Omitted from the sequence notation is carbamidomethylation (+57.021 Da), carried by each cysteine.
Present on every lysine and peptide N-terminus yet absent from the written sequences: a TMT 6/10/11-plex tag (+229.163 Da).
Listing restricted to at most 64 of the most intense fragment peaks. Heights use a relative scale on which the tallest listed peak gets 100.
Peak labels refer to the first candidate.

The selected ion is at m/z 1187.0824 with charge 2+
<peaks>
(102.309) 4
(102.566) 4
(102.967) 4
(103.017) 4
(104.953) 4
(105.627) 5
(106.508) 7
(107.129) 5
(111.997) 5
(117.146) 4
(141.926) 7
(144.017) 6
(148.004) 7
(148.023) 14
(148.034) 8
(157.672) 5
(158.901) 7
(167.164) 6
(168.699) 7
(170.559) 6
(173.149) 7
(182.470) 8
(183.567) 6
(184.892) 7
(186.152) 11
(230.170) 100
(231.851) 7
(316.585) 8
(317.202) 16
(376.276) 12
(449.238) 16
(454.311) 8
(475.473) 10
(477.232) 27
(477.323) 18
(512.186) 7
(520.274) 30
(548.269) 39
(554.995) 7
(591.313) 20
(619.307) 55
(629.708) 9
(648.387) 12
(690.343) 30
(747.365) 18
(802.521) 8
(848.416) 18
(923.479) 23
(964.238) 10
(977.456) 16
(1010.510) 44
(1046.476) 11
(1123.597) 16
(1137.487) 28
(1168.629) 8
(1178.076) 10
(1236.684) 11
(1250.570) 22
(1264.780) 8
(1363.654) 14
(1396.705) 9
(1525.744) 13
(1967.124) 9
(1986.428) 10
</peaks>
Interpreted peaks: 230.170 cleaved tag; 317.202 b1; 376.276 y1; 449.238 a2; 477.232 b2; 477.323 y2; 520.274 a3; 548.269 b3; 591.313 a4; 619.307 b4; 648.387 y4; 690.343 b5; 747.365 b6; 848.416 b7; 923.479 y6; 977.456 b8; 1010.510 y7; 1123.597 y8; 1137.487 b9; 1178.076 precursor-H2O²⁺; 1236.684 y9; 1250.570 b10; 1363.654 b11; 1396.705 y10; 1525.744 y11
Rank 1: SCAAAGTECLISGW(diox)GNTK, 0.90
Mods: dioxidation on W14
Explained intensity: 69%
Bond coverage: 15 of 17
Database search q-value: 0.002
Protein: Trypsin (P00761)
Precursor neutral mass: 2372.150 Da

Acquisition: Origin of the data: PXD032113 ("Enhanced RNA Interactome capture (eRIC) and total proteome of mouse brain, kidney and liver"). Organism(s): Mus musculus. Sample details: strain: C57BL/6J; genotype: wild type. The protein sample was treated with trypsin for digestion. These spectra were measured on Orbitrap Fusion Lumos.